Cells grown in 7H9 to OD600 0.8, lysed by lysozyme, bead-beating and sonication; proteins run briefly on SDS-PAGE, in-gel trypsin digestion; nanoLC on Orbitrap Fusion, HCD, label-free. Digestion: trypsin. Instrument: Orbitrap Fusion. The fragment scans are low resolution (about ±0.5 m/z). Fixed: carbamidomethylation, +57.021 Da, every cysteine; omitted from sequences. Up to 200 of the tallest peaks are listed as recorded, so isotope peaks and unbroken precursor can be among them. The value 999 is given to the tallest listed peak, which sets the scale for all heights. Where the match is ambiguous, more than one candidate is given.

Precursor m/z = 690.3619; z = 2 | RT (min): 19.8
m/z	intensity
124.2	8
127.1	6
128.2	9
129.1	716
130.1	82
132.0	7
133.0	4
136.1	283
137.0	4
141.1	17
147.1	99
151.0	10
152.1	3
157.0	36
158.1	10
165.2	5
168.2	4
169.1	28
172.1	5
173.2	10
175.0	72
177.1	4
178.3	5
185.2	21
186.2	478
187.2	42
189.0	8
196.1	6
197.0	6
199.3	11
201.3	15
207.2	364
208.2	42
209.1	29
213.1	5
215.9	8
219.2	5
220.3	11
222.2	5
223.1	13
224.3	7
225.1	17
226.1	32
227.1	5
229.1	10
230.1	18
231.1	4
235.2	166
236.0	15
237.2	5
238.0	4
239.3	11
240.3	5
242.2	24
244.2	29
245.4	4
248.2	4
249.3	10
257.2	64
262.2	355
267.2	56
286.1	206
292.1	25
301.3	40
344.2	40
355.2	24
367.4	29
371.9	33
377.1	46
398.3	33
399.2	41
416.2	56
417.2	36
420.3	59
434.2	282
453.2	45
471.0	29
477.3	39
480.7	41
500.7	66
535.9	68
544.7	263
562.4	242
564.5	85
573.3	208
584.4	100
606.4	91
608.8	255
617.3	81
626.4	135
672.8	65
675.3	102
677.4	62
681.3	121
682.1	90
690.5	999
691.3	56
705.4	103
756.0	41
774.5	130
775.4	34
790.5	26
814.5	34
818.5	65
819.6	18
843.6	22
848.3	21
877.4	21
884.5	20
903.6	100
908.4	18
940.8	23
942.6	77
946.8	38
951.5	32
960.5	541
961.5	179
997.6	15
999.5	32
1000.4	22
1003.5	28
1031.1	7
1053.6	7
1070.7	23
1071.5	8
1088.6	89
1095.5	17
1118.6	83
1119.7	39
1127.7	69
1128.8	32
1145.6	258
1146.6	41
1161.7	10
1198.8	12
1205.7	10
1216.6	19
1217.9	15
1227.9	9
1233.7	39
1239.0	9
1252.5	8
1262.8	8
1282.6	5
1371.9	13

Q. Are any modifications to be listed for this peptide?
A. No, none to report.

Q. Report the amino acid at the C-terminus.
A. Residue: lysine (K).

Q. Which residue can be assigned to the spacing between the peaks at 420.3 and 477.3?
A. The gap is 57.0, which matches glycine (G), residue mass 57.0.

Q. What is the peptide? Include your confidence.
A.
* YAGKGEVIKGDDK	secure, 99%

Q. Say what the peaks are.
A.
mz,ion
129.1,y1-18
147.1,y1
207.2,a2
235.2,b2
244.2,y2-18
262.2,y2
292.1,b3
377.1,y3
416.2,y4-18
420.3,b4
434.2,y4
477.3,b5
535.9,y10-18(2+)
544.7,y10(2+)
562.4,y5
564.5,y11-18(2+)
573.3,y11(2+)
606.4,b6
608.8,y12(2+)
675.3,y6
677.4,a7
681.3,precursor-18(2+)
705.4,b7
774.5,y7
775.4,y7 iso1
818.5,b8
819.6,b8 iso1
903.6,y8
942.6,y9-18
960.5,y9
961.5,y9 iso1
1003.5,b10
1070.7,y10-18
1088.6,y10
1118.6,b11
1119.7,b11 iso1
1127.7,y11-18
1128.8,y11-18 iso1
1145.6,y11
1146.6,y11 iso1
1233.7,b12

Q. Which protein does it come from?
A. Methanol:N,N-dimethyl-4-nitrosoaniline oxidoreductase (MSMEI_6081, I7GAD7), residues 372 to 384.

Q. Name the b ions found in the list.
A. b2, b3, b4, b5, b6, b7, b8, b10, b11 and b12.